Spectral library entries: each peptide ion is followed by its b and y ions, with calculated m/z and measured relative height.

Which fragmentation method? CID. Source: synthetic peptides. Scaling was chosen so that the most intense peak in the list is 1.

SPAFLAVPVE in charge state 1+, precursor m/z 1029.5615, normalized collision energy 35
{403.20, 0.01} b4
{443.25, 0.02} y4
{516.28, 0.03} b5
{587.32, 0.20} b6
{686.39, 1.00} b7
{783.44, 0.02} b8
{882.51, 0.06} b9

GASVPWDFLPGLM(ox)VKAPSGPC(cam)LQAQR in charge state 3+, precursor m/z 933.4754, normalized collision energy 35
{315.17, 0.01} b4
{779.90, 0.02} y14(2+)
{807.92, 0.02} b15(2+)
{843.44, 0.01} b16(2+)
{913.47, 0.27} y17(2+)
{970.02, 0.05} y18(2+)
{973.48, 0.01} b9
{1043.55, 0.06} y19(2+)
{1101.06, 0.05} y20(2+)
{1113.55, 0.02} y10
{1194.10, 0.04} y21(2+)
{1242.63, 1.00} y22(2+)

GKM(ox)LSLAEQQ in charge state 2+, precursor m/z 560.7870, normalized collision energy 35
{186.12, 0.06} b2
{275.14, 0.25} y2
{323.68, 0.02} b6(2+)
{333.16, 0.03} b3
{359.20, 0.03} b7(2+)
{404.18, 0.24} y3
{423.72, 0.05} b8(2+)
{446.24, 0.77} b4
{475.21, 0.98} y4
{487.75, 0.23} b9(2+)
{532.28, 0.08} y9(2+)
{533.28, 0.70} b5
{588.30, 0.50} y5
{646.36, 1.00} b6
{675.33, 0.61} y6
{717.40, 0.88} b7
{788.41, 0.11} y7
{846.44, 0.60} b8
{935.45, 0.16} y8
{974.50, 0.82} b9